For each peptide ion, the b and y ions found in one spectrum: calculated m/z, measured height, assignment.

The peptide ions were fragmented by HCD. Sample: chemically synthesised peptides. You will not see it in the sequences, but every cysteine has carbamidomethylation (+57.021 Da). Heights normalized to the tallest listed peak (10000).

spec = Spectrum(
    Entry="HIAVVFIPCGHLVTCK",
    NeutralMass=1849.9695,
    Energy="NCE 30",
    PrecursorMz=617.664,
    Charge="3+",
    MZ=[1071.507, 536.257, 667.393, 520.324, 251.150, 147.113, 421.256, 814.424, 974.455, 780.477, 408.191, 322.187, 620.344, 507.260, 307.143, 1331.660, 800.921, 592.799, 616.324, 757.403],
    i=[10000, 7358, 4465, 3716, 3269, 1897, 1442, 1389, 1272, 1142, 1024, 904, 734, 675, 643, 404, 388, 365, 304, 302],
    label=["y9", "y9 2+", "b6", "b5", "b2", "y1", "b4", "y7", "y8", "b7", "y3", "b3", "y5", "y4", "y2", "y11", "y14 2+", "y10 2+", "b11 2+", "y6"]
)

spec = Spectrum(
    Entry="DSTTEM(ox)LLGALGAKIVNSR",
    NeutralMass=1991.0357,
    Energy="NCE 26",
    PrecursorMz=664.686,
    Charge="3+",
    MZ=[844.972, 794.448, 729.927, 543.325, 599.867, 656.409, 895.496, 203.066, 422.754, 514.814, 588.346, 475.262, 479.296, 534.204, 304.114, 405.162, 681.240, 175.119, 907.408, 358.724],
    i=[10000, 9771, 8452, 5898, 5342, 4871, 4175, 1483, 1238, 918, 688, 545, 530, 506, 447, 438, 417, 378, 332, 272],
    label=["y16 2+", "y15 2+", "y14 2+", "y11 2+", "y12 2+", "y13 2+", "y17 2+", "b2", "y8 2+", "y10 2+", "y5", "y4", "y9 2+", "b5", "b3", "b4", "b6", "y1", "b8", "y6 2+"]
)

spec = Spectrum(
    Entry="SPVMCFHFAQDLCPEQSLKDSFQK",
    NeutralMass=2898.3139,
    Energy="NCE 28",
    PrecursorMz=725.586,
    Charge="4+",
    MZ=[872.728, 905.750, 185.092, 653.836, 829.047, 284.160, 733.851, 790.393, 847.906, 660.779, 947.454, 752.394, 540.788, 147.113, 1306.664, 911.936, 430.183, 952.510, 1020.988, 503.717, 509.272, 624.299, 539.236, 775.704, 1089.518, 415.201],
    i=[10000, 8052, 5825, 5718, 4521, 3284, 3196, 2449, 2393, 1992, 1863, 1736, 1727, 1680, 1545, 1533, 1381, 1378, 1078, 1044, 1036, 1019, 937, 867, 767, 665],
    label=["y21 3+", "y22 3+", "b2", "y11 2+", "y20 3+", "b3", "y12 2+", "y13 2+", "y14 2+", "b11 2+", "y16 2+", "y6", "y9 2+", "y1", "y11", "y15 2+", "b7 2+", "y8", "y17 2+", "b8 2+", "y4", "y5", "b9 2+", "y19 3+", "y18 2+", "b4"]
)

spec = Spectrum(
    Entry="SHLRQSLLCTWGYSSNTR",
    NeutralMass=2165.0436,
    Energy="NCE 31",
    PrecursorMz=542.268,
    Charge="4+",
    MZ=[564.274, 784.358, 468.275, 477.242, 411.733, 727.337, 935.542, 548.290, 225.098, 598.814, 822.458, 390.210, 175.119, 720.364, 355.191, 970.438, 709.374, 276.167, 494.283, 282.640, 691.854, 338.182, 364.172, 622.342, 1095.573, 1196.620, 480.579, 311.675],
    i=[10000, 9048, 3577, 3298, 2986, 2979, 2172, 2163, 1699, 1621, 1385, 1121, 853, 827, 770, 526, 486, 466, 427, 363, 351, 313, 288, 269, 160, 131, 107, 104],
    label=["y5", "y7", "b8 2+", "y4", "b7 2+", "y6", "b8", "b9 2+", "b2", "b10 2+", "b7", "y3", "y1", "b12 2+", "b6 2+", "y8", "b6", "y2", "b4", "y5 2+", "b11 2+", "b3", "y6 2+", "b5", "b9", "b10", "b12 3+", "b5 2+"]
)

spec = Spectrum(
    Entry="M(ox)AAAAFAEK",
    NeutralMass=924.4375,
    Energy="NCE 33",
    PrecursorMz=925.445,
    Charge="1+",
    MZ=[494.261, 565.298, 347.193, 361.154, 290.117, 219.080, 432.191, 636.335, 579.260, 707.372, 276.155, 778.409, 650.297, 147.113, 779.339],
    i=[10000, 6528, 5479, 5215, 4915, 4204, 4045, 3899, 3289, 3286, 1997, 1259, 1118, 1100, 541],
    label=["y4", "y5", "y3", "b4", "b3", "b2", "b5", "y6", "b6", "y7", "y2", "y8", "b7", "y1", "b8"]
)

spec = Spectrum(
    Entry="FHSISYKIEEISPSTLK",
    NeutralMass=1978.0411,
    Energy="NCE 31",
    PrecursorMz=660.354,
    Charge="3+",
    MZ=[285.135, 847.964, 1003.531, 632.361, 874.488, 545.329, 147.113, 1116.615, 745.445, 372.167, 804.448, 735.346, 860.433, 747.906, 622.858, 553.287, 260.197, 572.283, 704.390, 488.766, 437.748],
    i=[10000, 6704, 3633, 3069, 2881, 2849, 2590, 2329, 2019, 1428, 1226, 1223, 1034, 1031, 953, 802, 766, 675, 556, 551, 500],
    label=["b2", "y15 2+", "y9", "y6", "y8", "y5", "y1", "y10", "y7", "b3", "y14 2+", "b6", "b15 2+", "y13 2+", "y11 2+", "b9 2+", "y2", "b5", "y12 2+", "b8 2+", "y8 2+"]
)

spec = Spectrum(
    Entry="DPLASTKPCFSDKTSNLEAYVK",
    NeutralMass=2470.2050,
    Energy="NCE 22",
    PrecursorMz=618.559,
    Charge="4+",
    MZ=[716.021, 692.342, 753.716, 326.171, 397.208, 213.087, 663.331, 879.922, 609.324, 586.950, 484.240, 147.113, 751.380, 629.649, 480.282, 677.846, 724.348, 722.408, 621.637, 246.181, 923.483, 664.651, 713.383],
    i=[10000, 8286, 4041, 3196, 2454, 1604, 1342, 723, 634, 479, 447, 257, 252, 224, 219, 210, 173, 166, 142, 137, 136, 123, 115],
    label=["y19 3+", "y18 3+", "y20 3+", "b3", "b4", "b2", "y17 3+", "y15 2+", "y5", "y15 3+", "b5", "y1", "y13 2+", "y16 3+", "y4", "y12 2+", "b13 2+", "y6", "b17 3+", "y2", "y8", "b18 3+", "b7"]
)

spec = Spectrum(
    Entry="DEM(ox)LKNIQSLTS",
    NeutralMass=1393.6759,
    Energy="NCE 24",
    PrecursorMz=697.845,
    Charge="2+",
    MZ=[645.324, 207.098, 538.258, 988.477, 1188.593, 1075.509, 860.418, 392.112, 594.800, 494.742, 407.214, 505.196, 535.272, 320.182, 747.334, 890.494, 633.291, 245.077, 106.050, 1003.578, 762.399],
    i=[10000, 9233, 5146, 3398, 2988, 2407, 2251, 1986, 1877, 1556, 1350, 933, 914, 621, 604, 559, 535, 404, 369, 342, 274],
    label=["b11 2+", "y2", "b9 2+", "b8", "b10", "b9", "b7", "b3", "b10 2+", "b8 2+", "y4", "b4", "y5", "y3", "b6", "y8", "b5", "b2", "y1", "y9", "y7"]
)

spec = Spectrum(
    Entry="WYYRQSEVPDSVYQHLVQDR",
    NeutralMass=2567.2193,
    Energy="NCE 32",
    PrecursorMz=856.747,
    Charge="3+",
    MZ=[1112.516, 767.416, 1013.448, 630.357, 517.273, 1058.538, 728.863, 895.474, 622.823, 175.119, 384.212, 529.773, 1324.596, 418.204, 507.227, 706.318, 1456.718, 1510.696, 1244.638, 1359.665, 290.146, 1411.628, 579.307, 969.942, 399.190, 1026.484, 662.801, 1076.018, 884.405, 350.150],
    i=[10000, 9243, 7524, 6167, 6089, 5898, 5557, 5039, 4724, 4663, 3655, 3525, 3176, 2878, 1616, 1364, 1299, 1141, 708, 685, 668, 668, 646, 631, 601, 586, 576, 477, 412, 386],
    label=["b8", "y6", "b7", "y5", "y4", "y8", "y12 2+", "y7", "y10 2+", "y1", "y6 2+", "y8 2+", "b10", "y3", "b7 2+", "b11 2+", "y12", "b12", "y10", "y11", "y2", "b11", "y9 2+", "b15 2+", "b5 2+", "b16 2+", "b10 2+", "b17 2+", "b6", "b2"]
)

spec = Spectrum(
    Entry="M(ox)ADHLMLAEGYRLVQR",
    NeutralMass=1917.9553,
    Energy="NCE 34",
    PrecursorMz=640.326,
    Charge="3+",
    MZ=[668.364, 724.906, 175.119, 602.844, 446.262, 793.435, 850.949, 546.301, 219.080, 886.467],
    i=[10000, 7690, 5190, 3481, 3440, 3198, 2410, 1586, 864, 800],
    label=["y11 2+", "y12 2+", "y1", "y10 2+", "y7 2+", "y13 2+", "y14 2+", "y9 2+", "b2", "y15 2+"]
)

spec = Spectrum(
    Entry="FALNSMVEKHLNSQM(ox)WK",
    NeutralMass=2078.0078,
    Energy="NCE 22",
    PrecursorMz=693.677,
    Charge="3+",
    MZ=[874.416, 930.958, 219.113, 817.395, 773.879, 530.256, 594.303, 922.445, 708.359, 332.197, 635.834, 809.361, 147.113, 966.477, 658.824, 446.240, 333.192, 1059.504, 692.856, 664.312, 873.919],
    i=[10000, 9131, 8403, 5342, 3982, 3660, 3601, 2859, 2659, 2240, 2202, 1819, 1598, 1147, 1107, 874, 731, 721, 649, 477, 471],
    label=["y14 2+", "y15 2+", "b2", "y13 2+", "y12 2+", "y8 2+", "y9 2+", "y7", "y11 2+", "b3", "b11 2+", "y6", "y1", "y16 2+", "y10 2+", "b4", "y2", "y8", "b12 2+", "b6", "b15 2+"]
)

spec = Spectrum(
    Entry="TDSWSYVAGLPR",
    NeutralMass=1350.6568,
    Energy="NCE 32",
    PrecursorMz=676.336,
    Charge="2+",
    MZ=[862.478, 513.314, 775.446, 612.383, 442.277, 217.082, 272.172, 1135.589, 1048.557, 304.114, 175.119, 385.256, 1250.616, 490.193, 577.225],
    i=[10000, 5288, 4526, 4390, 3018, 2644, 2524, 1981, 1848, 1567, 883, 398, 204, 150, 130],
    label=["y8", "y5", "y7", "y6", "y4", "b2", "y2", "y10", "y9", "b3", "y1", "y3", "y11", "b4", "b5"]
)

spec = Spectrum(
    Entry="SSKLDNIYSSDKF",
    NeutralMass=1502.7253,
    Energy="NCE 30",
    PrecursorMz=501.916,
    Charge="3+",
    MZ=[583.272, 645.320, 746.336, 758.404, 166.086, 496.240, 294.181, 531.277, 409.208, 373.671, 379.706, 323.164, 292.140, 175.071, 665.338, 416.250],
    i=[10000, 8726, 6841, 5742, 3252, 2839, 2233, 1276, 1225, 1107, 737, 726, 514, 471, 373, 292],
    label=["y5", "b6", "y6", "b7", "y1", "y4", "y2", "b5", "y3", "y6 2+", "b7 2+", "b6 2+", "y5 2+", "b2", "y11 2+", "b4"]
)

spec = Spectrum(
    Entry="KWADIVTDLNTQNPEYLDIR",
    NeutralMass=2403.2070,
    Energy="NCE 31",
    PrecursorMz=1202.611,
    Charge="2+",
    MZ=[288.203, 1691.823, 905.473, 1790.892, 1475.749, 1362.665, 501.246, 929.473, 713.398, 614.330, 1019.516, 175.119, 1590.776, 1248.622, 679.377, 403.230, 386.219, 1499.749, 1042.557, 814.446, 1147.574, 516.314],
    i=[10000, 5850, 5288, 3701, 3684, 3408, 2778, 2603, 2561, 2439, 2380, 2092, 1982, 1968, 1890, 1641, 1268, 933, 748, 668, 598, 502],
    label=["y2", "y14", "y7", "y15", "y12", "y11", "b4", "b8", "b6", "b5", "y8", "y1", "y13", "y10", "y5", "y3", "b3", "b13", "b9", "b7", "y9", "y4"]
)